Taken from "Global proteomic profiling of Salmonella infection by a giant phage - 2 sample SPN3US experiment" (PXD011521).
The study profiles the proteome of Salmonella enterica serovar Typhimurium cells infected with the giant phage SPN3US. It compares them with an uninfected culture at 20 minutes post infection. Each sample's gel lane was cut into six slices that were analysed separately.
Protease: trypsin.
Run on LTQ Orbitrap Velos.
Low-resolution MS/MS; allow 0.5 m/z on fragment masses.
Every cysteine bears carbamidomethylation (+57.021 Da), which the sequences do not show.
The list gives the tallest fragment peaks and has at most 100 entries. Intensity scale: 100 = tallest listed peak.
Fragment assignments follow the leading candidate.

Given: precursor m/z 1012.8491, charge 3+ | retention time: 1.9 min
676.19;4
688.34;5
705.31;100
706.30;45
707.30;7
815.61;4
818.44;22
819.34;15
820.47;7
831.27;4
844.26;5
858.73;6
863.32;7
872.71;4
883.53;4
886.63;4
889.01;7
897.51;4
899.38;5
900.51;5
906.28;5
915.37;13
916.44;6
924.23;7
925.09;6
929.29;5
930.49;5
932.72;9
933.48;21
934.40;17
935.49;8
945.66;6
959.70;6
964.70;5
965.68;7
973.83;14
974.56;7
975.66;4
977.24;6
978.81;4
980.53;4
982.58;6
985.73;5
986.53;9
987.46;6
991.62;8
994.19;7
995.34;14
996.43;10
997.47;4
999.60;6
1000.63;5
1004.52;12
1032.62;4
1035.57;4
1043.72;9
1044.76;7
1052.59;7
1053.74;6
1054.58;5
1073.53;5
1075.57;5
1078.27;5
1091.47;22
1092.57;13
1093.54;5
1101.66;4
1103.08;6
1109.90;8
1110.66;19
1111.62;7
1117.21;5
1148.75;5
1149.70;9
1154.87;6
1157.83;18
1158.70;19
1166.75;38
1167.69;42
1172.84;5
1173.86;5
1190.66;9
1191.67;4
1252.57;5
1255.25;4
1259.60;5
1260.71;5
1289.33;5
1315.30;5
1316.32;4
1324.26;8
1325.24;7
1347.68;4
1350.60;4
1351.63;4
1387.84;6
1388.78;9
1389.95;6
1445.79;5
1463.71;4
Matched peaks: 705.31 (y6+) | 706.30 (y6+ 13C) | 1167.69 (y21++) | 1166.75 (b21++) | 818.44 (y7+) | 1091.47 (y10+) | 933.48 (y8+) | 1157.83 (b21-H2O++) | 973.83 (b17++) | 1092.57 (y10+ 13C) | 1004.52 (y9+) | 1043.72 (b19-H2O++) | 1190.66 (y11+) | 986.53 (y9-H2O+) | 1109.90 (b20++) | 1073.53 (y10-H2O+) | 1351.63 (y12+ 13C) | 1463.71 (y13+) | 1191.67 (y11+ 13C) | 1350.60 (y12+)
Leading candidate: KFNQLATEVENTVVLCVSADLPFAQSR
Certainty: 0.55
Alternatives: KFNQLATEIDNTVVLCVSADLPFAQSR 0.35
The fragments do not clearly separate these candidates.